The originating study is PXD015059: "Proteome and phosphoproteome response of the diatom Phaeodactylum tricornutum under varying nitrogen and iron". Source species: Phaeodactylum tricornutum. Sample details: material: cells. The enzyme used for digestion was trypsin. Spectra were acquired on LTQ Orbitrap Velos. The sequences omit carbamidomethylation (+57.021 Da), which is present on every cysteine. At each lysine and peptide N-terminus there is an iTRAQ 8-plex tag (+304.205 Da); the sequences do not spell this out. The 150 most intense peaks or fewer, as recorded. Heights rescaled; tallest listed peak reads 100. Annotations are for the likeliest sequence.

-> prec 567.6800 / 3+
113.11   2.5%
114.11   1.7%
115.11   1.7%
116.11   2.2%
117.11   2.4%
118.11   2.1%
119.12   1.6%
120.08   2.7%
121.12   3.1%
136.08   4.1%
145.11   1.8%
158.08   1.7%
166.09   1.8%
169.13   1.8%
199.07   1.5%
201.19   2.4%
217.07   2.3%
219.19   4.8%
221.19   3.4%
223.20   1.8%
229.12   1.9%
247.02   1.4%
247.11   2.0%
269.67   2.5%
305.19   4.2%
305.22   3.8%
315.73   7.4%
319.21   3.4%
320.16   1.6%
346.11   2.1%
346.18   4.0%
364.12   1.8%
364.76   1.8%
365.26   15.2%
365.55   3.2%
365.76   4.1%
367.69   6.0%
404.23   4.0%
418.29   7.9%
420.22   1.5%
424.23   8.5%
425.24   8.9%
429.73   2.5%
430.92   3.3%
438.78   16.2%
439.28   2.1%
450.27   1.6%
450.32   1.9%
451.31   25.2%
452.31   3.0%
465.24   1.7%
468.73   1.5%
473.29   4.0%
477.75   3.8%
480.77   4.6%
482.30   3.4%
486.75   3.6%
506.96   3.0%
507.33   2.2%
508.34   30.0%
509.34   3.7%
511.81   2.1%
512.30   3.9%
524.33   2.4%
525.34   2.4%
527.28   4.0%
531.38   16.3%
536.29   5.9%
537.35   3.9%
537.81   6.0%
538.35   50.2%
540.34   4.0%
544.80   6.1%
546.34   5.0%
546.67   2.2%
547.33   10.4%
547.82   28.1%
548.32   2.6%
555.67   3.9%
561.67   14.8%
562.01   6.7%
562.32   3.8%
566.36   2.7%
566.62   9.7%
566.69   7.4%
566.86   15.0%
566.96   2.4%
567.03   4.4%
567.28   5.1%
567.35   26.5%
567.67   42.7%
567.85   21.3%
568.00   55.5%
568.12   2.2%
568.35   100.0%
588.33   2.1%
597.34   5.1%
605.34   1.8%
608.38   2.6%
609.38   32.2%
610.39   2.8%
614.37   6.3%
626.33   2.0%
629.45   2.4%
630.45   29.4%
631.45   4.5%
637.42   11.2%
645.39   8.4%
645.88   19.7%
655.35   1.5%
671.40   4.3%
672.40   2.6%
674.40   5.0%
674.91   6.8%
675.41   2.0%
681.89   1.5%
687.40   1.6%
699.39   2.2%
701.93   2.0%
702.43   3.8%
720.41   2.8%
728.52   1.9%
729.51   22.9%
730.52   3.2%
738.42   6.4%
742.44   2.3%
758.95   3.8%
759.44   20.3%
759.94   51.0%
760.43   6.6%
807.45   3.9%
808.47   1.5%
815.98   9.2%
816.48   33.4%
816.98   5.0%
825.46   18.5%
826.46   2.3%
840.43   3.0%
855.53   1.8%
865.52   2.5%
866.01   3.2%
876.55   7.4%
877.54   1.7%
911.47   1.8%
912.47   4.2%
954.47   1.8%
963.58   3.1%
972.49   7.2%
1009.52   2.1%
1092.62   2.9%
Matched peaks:
  451.31 y1
  508.34 y2
  609.38 y3
  305.19 y3^2
  738.42 y4
  825.46 y5
  972.49 y6
  486.75 y6^2
  536.29 y7^2
  418.29 b1
  531.38 b2
  630.45 b3
  729.51 b4
  876.55 b5
  963.58 b6
  1092.62 b7
  720.41 y4-18
  807.45 y5-18
  404.23 y5-18^2
  954.47 y6-18
  477.75 y6-18^2
  527.28 y7-18^2
  561.67 p-18^3
  567.67 p^3
  346.18 int(VVM[Oxidation])
  364.12 int(M[Oxidation]SE)
  113.11 reporter ion
  114.11 reporter ion
  115.11 reporter ion
  116.11 reporter ion
  117.11 reporter ion
  118.11 reporter ion
  119.12 reporter ion
  121.12 reporter ion
  452.31 y1 iso1
  509.34 y2 iso1
  562.01 p-18^3 iso1
  631.45 b3 iso1
  730.52 b4 iso1
  826.46 y5 iso1
Top candidate: LIVVM[Oxidation]SETGK
ID confidence: highly likely
PTMs: oxidation on M5
Theoretical neutral mass: 1700.0004 Da
Error: +10.5 ppm
Intensity explained: 30%
Bond coverage: 9 of 9
Protein match: Pyruvate kinase (PK4, Q2TSW7)
Residues: 416-425
Species: Phaeodactylum tricornutum